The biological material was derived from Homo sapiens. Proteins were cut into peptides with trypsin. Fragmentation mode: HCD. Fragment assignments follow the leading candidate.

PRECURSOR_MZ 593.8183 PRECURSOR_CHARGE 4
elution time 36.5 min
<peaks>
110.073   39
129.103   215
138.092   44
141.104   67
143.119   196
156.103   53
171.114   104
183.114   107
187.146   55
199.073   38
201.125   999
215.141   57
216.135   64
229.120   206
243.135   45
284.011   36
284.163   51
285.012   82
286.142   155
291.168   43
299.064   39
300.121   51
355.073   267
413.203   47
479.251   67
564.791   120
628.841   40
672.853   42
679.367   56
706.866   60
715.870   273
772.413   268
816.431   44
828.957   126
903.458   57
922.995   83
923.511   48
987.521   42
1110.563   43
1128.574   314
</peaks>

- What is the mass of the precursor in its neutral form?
  2371.244 Da, calculated as (m/z − 1.00728) × 4.

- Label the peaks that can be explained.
  Imm-H (110.073), y1-H2O (129.103), internal LG-CO (143.119), internal LG (171.114), internal TL-CO (187.146), a2 (201.125), internal TL (215.141), internal SK (216.135), b2 (229.120), internal LE (243.135), b3 (286.142), y3 (291.168), y5 (479.251), y11++ (564.791), y12++ (628.841), y7 (679.367), y14-H2O++ (706.866), y14++ (715.870), y15++ (772.413), y8 (816.431), y16++ (828.957), y9 (903.458), y18++ (922.995), y19++ (987.521), y11-H2O (1110.563), y11 (1128.574)

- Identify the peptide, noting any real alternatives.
  DLGLESTLISSKPQSHSLSTSGK
Reliability: very strong
Not ruled out: none in contention

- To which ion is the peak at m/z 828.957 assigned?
  The ion y16++ accounts for m/z 828.957: the last 16 residues (LISSKPQSHSLSTSGK), charge 2+.

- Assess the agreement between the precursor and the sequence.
  Error in ppm: +8.8 (calculated m/z 593.8130).

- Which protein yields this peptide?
  Rho guanine nucleotide exchange factor 12 (ARHGEF12, Q9NZN5), residues 1180 to 1202.